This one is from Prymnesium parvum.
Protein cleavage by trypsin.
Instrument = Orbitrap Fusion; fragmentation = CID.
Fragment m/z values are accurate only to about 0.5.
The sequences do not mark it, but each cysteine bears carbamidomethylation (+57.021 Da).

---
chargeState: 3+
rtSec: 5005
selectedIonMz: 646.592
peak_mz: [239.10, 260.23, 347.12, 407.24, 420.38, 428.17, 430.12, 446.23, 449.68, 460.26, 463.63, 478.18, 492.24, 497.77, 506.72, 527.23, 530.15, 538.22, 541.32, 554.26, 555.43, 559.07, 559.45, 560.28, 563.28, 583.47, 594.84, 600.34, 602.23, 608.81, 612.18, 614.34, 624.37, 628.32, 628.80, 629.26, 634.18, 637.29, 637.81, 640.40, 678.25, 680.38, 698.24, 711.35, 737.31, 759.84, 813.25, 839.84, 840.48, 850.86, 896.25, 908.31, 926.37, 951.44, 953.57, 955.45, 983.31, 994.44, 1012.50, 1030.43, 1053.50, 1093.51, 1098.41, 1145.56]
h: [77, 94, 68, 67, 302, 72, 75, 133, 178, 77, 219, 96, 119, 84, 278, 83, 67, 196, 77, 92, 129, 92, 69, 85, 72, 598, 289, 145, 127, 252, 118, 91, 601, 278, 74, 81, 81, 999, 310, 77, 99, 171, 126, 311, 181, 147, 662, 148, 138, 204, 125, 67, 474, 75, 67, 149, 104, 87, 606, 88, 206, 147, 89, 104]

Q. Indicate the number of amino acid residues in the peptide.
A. It has 15 residues.

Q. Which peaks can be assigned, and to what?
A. [(260.23, "y2"), (420.38, "y3"), (583.47, "y4"), (711.35, "y5"), (840.48, "y6"), (955.45, "y7"), (478.18, "y7++"), (1012.50, "y8"), (506.72, "y8++"), (563.28, "y9++"), (538.22, "b4"), (698.24, "b5"), (813.25, "b6"), (407.24, "b6++"), (926.37, "b7"), (463.63, "b7++"), (983.31, "b8"), (492.24, "b8++"), (1098.41, "b9"), (614.34, "b10++"), (678.25, "b11++"), (759.84, "b12++"), (839.84, "b13++"), (896.25, "b14++"), (994.44, "y8-H2O"), (497.77, "y8-H2O++"), (908.31, "b7-H2O")]

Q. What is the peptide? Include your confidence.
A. TCEFCDIGDEQYCLK
Confidence: confident, 99%
Next best: none in contention

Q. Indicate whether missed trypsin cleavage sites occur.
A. Zero.

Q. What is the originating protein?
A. Enoyl reductase (ER) domain-containing protein (AB1Y20_020016, A0AB34JWU6), residues 98 to 112.